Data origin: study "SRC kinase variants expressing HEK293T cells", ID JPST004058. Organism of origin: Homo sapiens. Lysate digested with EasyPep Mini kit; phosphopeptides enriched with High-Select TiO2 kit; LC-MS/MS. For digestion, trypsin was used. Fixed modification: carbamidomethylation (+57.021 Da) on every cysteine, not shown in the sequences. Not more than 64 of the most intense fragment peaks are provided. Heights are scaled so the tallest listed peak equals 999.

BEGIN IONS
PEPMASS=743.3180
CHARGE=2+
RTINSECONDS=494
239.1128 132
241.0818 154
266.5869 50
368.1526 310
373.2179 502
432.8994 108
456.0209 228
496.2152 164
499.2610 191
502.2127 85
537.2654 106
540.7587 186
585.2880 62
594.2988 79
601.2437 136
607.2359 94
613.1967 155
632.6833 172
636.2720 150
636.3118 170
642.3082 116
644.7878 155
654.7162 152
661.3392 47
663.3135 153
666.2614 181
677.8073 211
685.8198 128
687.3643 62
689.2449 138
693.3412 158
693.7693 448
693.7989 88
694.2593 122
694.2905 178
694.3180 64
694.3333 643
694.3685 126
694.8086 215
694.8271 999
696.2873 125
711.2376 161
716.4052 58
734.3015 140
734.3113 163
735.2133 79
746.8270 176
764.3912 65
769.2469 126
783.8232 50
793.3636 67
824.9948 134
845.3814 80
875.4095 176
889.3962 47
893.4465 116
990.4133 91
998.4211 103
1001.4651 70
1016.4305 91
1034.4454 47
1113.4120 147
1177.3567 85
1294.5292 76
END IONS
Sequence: [Gln->pyro-Glu]-QQQQQQHGS[Phospho]PTR
Estimated confidence: 0.99
Chemical formula: C56H89N22O24P | Matched intensity: 27% | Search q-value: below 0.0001 | Source protein: Protein FAM117B (FAM117B, Q6P1L5) | Location: 45-56 | Taxon: Homo sapiens | Neutral mass: 1484.621 Da | Order not shown by the fragments: Q1-Q3, G8-S9, P10-R12
Annotated peaks:
  373.22 y3
  734.30 y6
  990.41 y8
  368.15 b3
  496.22 b4
  889.40 b7
  1113.41 b9
  499.26 y5-H3PO4
  636.31 y6-H3PO4
  764.39 y7-H3PO4
  607.24 b5-NH3
  694.33 prec-H3PO4²⁺
  734.31 prec-H2O²⁺